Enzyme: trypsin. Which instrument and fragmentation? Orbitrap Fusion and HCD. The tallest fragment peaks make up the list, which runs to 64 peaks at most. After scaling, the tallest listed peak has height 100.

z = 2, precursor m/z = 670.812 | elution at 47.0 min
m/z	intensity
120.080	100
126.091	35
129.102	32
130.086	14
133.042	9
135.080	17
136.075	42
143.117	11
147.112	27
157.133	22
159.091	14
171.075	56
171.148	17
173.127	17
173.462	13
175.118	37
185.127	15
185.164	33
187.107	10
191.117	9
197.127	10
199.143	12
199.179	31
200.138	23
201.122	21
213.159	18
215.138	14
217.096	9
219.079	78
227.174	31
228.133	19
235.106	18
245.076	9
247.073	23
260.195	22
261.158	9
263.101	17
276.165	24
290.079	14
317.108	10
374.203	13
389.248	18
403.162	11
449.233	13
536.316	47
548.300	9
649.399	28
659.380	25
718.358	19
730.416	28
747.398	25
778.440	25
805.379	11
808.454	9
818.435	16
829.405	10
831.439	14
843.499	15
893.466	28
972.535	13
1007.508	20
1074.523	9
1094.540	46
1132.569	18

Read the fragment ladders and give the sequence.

From precursor m/z 670.812 and charge 2+, the neutral mass comes to 1339.609 Da.

The y series is read from the C-terminus and starts from water plus a proton (19.018):
y1 175.118: +156.100 = R
y2 276.165: +101.047 = T
y3 389.248: +113.083 = L/I
y4 536.316: +147.068 = F
y5 649.399: +113.083 = L/I
y6 778.440: +129.041 = E
y7 893.466: +115.026 = D
y8 1007.508: +114.042 = N
y9 1094.540: +87.032 = S
Step from the final y ion to the whole peptide (MH+): 246.08 = a gap that fits D + M (order open)

Reading, N- to C-terminus: (246.08 Da)SNDELFLTR (unresolved stretches are given as masses). Each L may be isoleucine.

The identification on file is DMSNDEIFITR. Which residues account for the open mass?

246.08: DM, 246.067 by calculation
Peptide mass: 1339.608 Da (calculated).

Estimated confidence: firm
Marked peaks:
120.080	imm F
175.118	y1
219.079	a2
247.073	b2
276.165	y2
317.108	int. SND
389.248	y3
536.316	y4
649.399	y5
778.440	y6
893.466	y7
1007.508	y8
1094.540	y9